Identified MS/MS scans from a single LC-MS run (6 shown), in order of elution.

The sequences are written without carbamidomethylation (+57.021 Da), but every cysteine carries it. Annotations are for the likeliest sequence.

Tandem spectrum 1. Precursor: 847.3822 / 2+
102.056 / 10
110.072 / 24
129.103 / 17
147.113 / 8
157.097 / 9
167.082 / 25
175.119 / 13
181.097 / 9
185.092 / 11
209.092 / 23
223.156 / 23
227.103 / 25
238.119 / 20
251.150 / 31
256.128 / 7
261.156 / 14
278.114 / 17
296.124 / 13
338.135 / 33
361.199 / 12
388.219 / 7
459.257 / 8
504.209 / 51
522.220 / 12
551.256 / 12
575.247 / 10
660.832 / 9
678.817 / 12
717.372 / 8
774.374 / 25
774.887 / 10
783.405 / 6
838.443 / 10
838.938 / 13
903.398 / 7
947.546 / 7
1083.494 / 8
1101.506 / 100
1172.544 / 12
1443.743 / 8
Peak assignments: 147.113 [y1+], 388.219 [y4+], 459.257 [y5+], 903.398 [y9+], 1101.506 [y11+], 551.256 [y11++], 1172.544 [y12+], 678.817 [y14++], 209.092 [b2+], 338.135 [b3+], 522.220 [b5+], 129.103 [y1-H2O+], 1083.494 [y11-H2O+], 504.209 [b5-H2O+], 575.247 [b6-H2O+], 181.097 [a2+], 157.097 [internal PS-CO], 167.082 [internal PS-H2O], 185.092 [internal PS], 227.103 [internal PE], 238.119 [internal PSA-H2O], 256.128 [internal PSA], 102.056 [imm(E)]
Proposed peptide: (pyro)-QPEPSAPTEGEEASGPK
Posterior probability: 99%

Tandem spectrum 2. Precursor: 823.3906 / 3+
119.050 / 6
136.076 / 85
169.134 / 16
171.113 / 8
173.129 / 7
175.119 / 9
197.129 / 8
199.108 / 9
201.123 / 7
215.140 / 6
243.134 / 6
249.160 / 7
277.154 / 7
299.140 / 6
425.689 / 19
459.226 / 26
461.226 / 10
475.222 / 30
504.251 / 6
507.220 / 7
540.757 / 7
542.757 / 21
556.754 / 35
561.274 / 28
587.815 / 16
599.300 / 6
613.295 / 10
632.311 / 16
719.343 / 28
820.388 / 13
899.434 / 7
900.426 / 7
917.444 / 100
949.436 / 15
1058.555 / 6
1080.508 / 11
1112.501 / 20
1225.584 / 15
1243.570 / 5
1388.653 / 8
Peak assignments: 175.119 [y1+], 504.251 [y5+], 561.274 [y6+], 632.311 [y7+], 719.343 [y8+], 820.388 [y9+], 917.444 [y10+], 459.226 [y10++], 1080.508 [y11+], 540.757 [y11++], 1243.570 [y12+], 197.129 [b2+], 425.689 [b8++], 949.436 [b9+], 475.222 [b9++], 1112.501 [b10+], 556.754 [b10++], 1225.584 [b11+], 613.295 [b11++], 1388.653 [b12+], 899.434 [y10-H2O+], 900.426 [y10-NH3+], 169.134 [a2+], 171.113 [internal PT-CO], 199.108 [internal PT], 249.160 [internal YI-CO], 277.154 [internal YI], 136.076 [imm(Y)]
Proposed peptide: PVSAEDHNVYIYYPTSAGGGSQR
Posterior probability: 99%

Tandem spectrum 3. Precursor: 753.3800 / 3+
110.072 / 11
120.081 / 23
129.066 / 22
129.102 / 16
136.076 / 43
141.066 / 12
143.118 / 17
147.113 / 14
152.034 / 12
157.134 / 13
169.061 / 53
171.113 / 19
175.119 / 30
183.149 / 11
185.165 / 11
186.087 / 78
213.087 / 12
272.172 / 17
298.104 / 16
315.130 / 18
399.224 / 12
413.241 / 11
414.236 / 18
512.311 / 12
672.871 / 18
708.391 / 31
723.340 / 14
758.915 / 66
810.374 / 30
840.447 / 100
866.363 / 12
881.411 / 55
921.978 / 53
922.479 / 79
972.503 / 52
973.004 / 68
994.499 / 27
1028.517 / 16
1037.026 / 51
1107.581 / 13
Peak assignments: 175.119 [y1+], 272.172 [y2+], 672.871 [y12++], 708.391 [y13++], 758.915 [y14++], 840.447 [y15++], 921.978 [y16++], 972.503 [y17++], 1037.026 [y18++], 186.087 [b2+], 315.130 [b3+], 1028.517 [y18-NH3++], 169.061 [b2-NH3+], 298.104 [b3-NH3+], 120.081 [imm(F)], 136.076 [imm(Y)], 922.479 [y16++ M+1], 973.004 [y17++ M+1]
Proposed peptide: GQETYYTAAQFVIATGERPR
Posterior probability: 90%

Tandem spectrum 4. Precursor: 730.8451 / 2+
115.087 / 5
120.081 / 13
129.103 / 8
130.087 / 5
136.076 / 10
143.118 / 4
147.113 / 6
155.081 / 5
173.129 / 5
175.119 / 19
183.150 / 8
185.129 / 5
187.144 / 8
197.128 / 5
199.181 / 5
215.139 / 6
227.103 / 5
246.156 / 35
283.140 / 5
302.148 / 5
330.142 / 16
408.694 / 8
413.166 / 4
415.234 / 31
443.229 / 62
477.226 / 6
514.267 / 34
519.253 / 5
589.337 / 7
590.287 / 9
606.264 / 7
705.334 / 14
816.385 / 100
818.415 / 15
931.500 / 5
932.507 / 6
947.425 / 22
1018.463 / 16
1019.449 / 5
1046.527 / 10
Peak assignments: 175.119 [y1+], 246.156 [y2+], 519.253 [y5+], 590.287 [y6+], 816.385 [y8+], 408.694 [y8++], 947.425 [y9+], 1018.463 [y10+], 330.142 [b3+], 443.229 [b4+], 514.267 [b5+], 302.148 [a3+], 415.234 [a4+], 185.129 [internal AL], 227.103 [internal PE], 120.081 [imm(F)]
Proposed peptide: (pyro)-QFALAMPEATGDAR
Posterior probability: 99%

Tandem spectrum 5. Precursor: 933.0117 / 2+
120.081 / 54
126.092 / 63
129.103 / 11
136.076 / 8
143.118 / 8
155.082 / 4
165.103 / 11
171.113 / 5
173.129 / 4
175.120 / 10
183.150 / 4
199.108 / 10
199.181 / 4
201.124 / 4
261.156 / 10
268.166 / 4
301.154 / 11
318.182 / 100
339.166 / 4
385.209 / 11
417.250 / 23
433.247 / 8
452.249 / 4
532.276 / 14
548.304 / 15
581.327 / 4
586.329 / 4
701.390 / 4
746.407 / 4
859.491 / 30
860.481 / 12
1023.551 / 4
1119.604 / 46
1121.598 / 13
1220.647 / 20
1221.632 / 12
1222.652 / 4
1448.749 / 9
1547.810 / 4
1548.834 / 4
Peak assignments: 261.156 [y2+], 548.304 [y5+], 859.491 [y8+], 1119.604 [y10+], 1220.647 [y11+], 1448.749 [y13+], 1547.810 [y14+], 318.182 [b2+], 417.250 [b3+], 532.276 [b4+], 746.407 [b6+], 129.103 [y1-H2O+], 301.154 [b2-NH3+], 171.113 [internal TP-CO], 173.129 [internal IS-CO], 199.108 [internal TP], 201.124 [internal IS], 120.081 [imm(F)], 136.076 [imm(Y)]
Proposed peptide: (ac)-FKVDLTPYPTISSINK
Posterior probability: 99%

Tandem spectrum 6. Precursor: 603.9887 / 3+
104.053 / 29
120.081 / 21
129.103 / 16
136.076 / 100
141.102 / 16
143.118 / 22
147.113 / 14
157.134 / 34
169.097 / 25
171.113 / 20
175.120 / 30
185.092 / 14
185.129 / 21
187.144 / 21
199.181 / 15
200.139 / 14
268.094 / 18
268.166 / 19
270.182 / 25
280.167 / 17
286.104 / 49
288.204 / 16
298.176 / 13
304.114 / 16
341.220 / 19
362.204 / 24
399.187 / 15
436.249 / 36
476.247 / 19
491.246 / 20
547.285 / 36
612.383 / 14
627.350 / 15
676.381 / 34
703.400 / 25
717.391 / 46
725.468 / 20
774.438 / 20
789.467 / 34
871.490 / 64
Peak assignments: 147.113 [y1+], 362.204 [y4+], 491.246 [y5+], 703.400 [y7+], 774.438 [y8+], 871.490 [y9+], 436.249 [y9++], 185.129 [b2+], 129.103 [y1-H2O+], 627.350 [b6-H2O+], 157.134 [a2+], 268.166 [internal PAV], 280.167 [internal PSI-H2O], 298.176 [internal PSI], 104.053 [imm(M)], 136.076 [imm(Y)]
Proposed peptide: ALYPSIYMPAVLEGTGK
Posterior probability: 90%

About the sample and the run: Sample from Homo sapiens. Sample conditions: method: Q Exactive, LC-MS/MS. The protease here was trypsin. Fragmentation by HCD.